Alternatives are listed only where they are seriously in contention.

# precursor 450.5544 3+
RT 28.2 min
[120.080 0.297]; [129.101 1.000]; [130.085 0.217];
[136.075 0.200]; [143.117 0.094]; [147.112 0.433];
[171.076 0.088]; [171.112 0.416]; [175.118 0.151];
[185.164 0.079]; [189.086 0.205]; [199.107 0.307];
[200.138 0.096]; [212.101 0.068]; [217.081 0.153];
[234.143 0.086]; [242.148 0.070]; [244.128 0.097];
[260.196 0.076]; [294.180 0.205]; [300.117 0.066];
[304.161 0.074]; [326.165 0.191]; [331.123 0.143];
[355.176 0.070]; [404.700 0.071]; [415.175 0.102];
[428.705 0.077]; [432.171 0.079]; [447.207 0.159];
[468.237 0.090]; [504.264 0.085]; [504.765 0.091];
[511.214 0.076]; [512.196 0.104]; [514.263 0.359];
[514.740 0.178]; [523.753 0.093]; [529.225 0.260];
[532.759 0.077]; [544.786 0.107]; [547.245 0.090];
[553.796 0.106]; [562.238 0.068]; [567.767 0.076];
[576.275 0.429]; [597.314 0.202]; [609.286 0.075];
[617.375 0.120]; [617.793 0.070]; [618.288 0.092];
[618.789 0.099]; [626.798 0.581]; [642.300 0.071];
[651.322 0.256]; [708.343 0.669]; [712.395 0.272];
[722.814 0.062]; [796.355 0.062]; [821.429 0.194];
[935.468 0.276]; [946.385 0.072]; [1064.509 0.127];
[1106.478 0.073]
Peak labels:
147.11,y(1)
294.18,y(2)
514.26,y(4)
651.32,y(5)
326.17,y(5)++
708.34,y(6)
821.43,y(7)
935.47,y(8)
468.24,y(8)++
1064.51,y(9)
532.76,y(9)++
576.28,y(10)++
626.80,y(11)++
199.11,b(2)
529.23,b(5)
642.30,b(6)
447.21,b(9)++
129.10,y(1)-H2O
130.09,y(1)-NH3
523.75,y(9)-H2O++
567.77,y(10)-NH3++
617.79,y(11)-H2O++
618.29,y(11)-NH3++
511.21,b(5)-H2O
512.20,b(5)-NH3
171.11,a(2)
171.08,int TS-H2O
189.09,int TS
217.08,int SE
331.12,int SEN
432.17,int TSEN
120.08,imm(F)
136.08,imm(Y)
618.79,y(11)-NH3++ iso1
Candidate: PTSENLGHGYFK (confidence 99%)
Monoisotopic mass: 1348.6412 Da
Precursor error: +0.2 ppm
Explained intensity: 73%
Cleavages seen: 11 of 11
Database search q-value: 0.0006
From protein: Sialate O-acetylesterase (SIAE, Q9HAT2)

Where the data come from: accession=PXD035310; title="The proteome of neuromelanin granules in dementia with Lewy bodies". The sample analysed here came from Homo sapiens. Proteolysis: trypsin. Instrument = Orbitrap Fusion Lumos; fragmentation = HCD.